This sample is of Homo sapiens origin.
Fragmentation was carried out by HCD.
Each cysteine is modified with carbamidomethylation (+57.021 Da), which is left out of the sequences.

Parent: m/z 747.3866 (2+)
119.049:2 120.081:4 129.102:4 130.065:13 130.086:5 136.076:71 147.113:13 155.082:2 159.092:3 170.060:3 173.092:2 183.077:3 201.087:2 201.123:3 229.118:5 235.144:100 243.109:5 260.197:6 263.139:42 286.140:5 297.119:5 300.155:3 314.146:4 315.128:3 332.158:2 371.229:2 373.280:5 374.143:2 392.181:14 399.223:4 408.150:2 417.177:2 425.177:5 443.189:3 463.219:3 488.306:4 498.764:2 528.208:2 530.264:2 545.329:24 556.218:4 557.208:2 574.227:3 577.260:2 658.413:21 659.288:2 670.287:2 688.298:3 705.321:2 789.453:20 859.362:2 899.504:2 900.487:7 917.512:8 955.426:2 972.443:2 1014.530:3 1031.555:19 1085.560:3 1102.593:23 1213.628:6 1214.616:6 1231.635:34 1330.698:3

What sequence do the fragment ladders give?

Precursor m/z 747.3866, charge 2+, neutral mass 1492.759 Da.

Stepping through the y ions from the C-terminus, beginning from water plus a proton (19.018):
y1 147.113: +128.095 = K
y2 260.197: +113.084 = L/I
y3 373.280: +113.083 = L/I
y4 488.306: +115.026 = D
y5 545.329: +57.023 = G
y6 658.413: +113.084 = L/I
y7 789.453: +131.040 = M
y8 917.512: +128.059 = Q
y9 1031.555: +114.043 = N
y10 1102.593: +71.038 = A
y11 1231.635: +129.042 = E
y12 1330.698: +99.063 = V
From the last y ion up to MH+: 163.07 = Y

b ions, from the N-terminus, starting at a proton (1.007):
b2 263.139: +262.132 = a gap, perhaps V + Y
b3 392.181: +129.042 = E
b4 463.219: +71.038 = A
b5 577.260: +114.041 = N
b6 705.321: +128.061 = Q

The peptide that matches is YVEANQMLGDLIK, with a calculated mass of 1492.760 Da. Telling L from I takes more than these masses.

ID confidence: 0.99
Interpreted peaks: 147.113 -> y1, 260.197 -> y2, 373.280 -> y3, 488.306 -> y4, 545.329 -> y5, 658.413 -> y6, 789.453 -> y7, 917.512 -> y8, 1031.555 -> y9, 1102.593 -> y10, 1231.635 -> y11, 1330.698 -> y12, 263.139 -> b2, 392.181 -> b3, 463.219 -> b4, 577.260 -> b5, 705.321 -> b6, 129.102 -> y1-H2O, 130.086 -> y1-NH3, 899.504 -> y8-H2O, 900.487 -> y8-NH3, 1014.530 -> y9-NH3, 1085.560 -> y10-NH3, 1213.628 -> y11-H2O, 1214.616 -> y11-NH3, 688.298 -> b6-NH3, 235.144 -> a2, 173.092 -> internal EA-CO, 183.077 -> internal EA-H2O, 201.087 -> internal EA, 201.123 -> internal VE-CO, 229.118 -> internal VE, 243.109 -> internal NQ, 286.140 -> internal LGD, 297.119 -> internal EAN-H2O, 300.155 -> internal VEA, 314.146 -> internal ANQ, 315.128 -> internal EAN, 399.223 -> internal LGDL, 417.177 -> internal MLGD, 443.189 -> internal EANQ, 136.076 -> imm(Y)